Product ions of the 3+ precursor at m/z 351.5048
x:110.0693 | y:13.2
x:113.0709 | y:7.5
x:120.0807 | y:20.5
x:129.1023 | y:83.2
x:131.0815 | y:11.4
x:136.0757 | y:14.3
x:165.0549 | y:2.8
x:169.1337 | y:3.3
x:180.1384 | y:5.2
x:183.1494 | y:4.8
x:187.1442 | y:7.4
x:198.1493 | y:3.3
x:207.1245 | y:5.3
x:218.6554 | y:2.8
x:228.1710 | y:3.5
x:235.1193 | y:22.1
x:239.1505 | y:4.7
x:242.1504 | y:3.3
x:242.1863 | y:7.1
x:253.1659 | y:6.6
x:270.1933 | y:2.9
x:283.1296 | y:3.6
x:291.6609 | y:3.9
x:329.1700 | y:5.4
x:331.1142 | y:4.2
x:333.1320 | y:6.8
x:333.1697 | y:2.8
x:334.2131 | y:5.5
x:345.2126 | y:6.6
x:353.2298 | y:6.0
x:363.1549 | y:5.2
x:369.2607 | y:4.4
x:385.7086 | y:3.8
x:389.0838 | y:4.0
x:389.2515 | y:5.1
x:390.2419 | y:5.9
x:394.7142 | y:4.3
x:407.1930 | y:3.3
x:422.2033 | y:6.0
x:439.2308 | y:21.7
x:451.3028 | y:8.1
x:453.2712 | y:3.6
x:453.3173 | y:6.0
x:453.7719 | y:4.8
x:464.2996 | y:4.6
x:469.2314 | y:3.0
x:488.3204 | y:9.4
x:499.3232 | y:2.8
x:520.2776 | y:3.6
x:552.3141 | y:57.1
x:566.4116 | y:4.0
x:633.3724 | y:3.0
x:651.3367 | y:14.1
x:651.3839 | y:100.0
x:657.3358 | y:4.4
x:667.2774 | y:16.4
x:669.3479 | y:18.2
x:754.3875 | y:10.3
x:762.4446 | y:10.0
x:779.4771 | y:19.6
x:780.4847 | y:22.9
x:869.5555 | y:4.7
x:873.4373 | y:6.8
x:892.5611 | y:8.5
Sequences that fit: {"PHPHLSFM[+15.9949]A": "90%"}
Monoisotopic mass: 1051.4909 Da
Mass error: +1.6 ppm
Taxon: Bos taurus
Order taken from the database: P1-H2, P3-H4, F7-A9
Interpreted peaks: 235.1193 is b2 | 120.0807 is imm F | 669.3479 is b6 | 651.3367 is b6-18 | 110.0693 is imm H | 754.3875 is y7-64 | 207.1245 is a2 | 657.3358 is y6-64 | 291.6609 is b5^2 | 520.2776 is y5-64 | 407.1930 is y4-64 | 469.2314 is b4
Probable co-eluting peptide: GTLKVLRTY, charge 3, m/z 350.88; its peaks: 283.1296 is y2 | 439.2308 is y3 | 499.3232 is b5 | 552.3141 is y4 | 651.3839 is y5 | 779.4771 is y6 | 869.5555 is b8 | 892.5611 is y7

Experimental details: The biological source of the sample is Homo sapiens. Sample conditions: material: primary tumor tissue (colon); clinical group: colorectal adenocarcinoma; extract: HLA class I peptides (W6/32 immunoprecipitation). Prep note: protease digestion skipped. The mass spectrometer was Orbitrap Ascend.